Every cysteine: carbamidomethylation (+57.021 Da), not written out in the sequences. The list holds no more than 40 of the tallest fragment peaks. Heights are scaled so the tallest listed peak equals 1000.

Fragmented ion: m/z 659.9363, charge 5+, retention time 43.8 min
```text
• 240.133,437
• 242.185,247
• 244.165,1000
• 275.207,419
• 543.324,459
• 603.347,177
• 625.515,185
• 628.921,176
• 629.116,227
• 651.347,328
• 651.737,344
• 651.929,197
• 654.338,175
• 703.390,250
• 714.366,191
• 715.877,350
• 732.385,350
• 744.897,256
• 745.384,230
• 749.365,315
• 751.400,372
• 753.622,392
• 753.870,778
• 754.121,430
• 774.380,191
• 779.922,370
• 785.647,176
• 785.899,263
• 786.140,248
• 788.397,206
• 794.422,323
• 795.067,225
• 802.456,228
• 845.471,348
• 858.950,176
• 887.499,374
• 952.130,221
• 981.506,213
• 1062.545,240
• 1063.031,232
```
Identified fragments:
* 275.207 = y2
* 603.347 = y5
* 651.347 = y11(2+)
* 654.338 = y17(3+)
* 714.366 = y6-18
* 715.877 = y12(2+)
* 732.385 = y6
* 751.400 = y19(3+)
* 779.922 = y13(2+)
* 794.422 = y20(3+)
* 845.471 = y7
* 1062.545 = y18(2+)
Suggested sequence: (carb)-LKGTEDEVEKYSESVKEAQEKLEQAEKK
Confidence: good, 90%
Other candidates: none
Modifications: carbamylation on the N-terminus
Calculated monoisotopic mass: 3294.6467 Da
Error: -0.5 ppm
Explained intensity: 30%
Backbone bonds with an ion: 11 of 27
From protein: Tropomyosin beta chain (TPM2, P07951)
Observed mass: 3294.645 Da
Stretches of unproven order: L1-V8, S12-V15, A18-K21, Q24-E26

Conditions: Sample from Homo sapiens. Sample details: material: lung tissue; clinical group: lung squamous cell carcinoma tumor; method: label-free LC-MS/MS, Q Exactive, basic reversed-phase fractionation; fraction: bRPLC fraction 02. Digested with trypsin. Acquired with HCD fragmentation.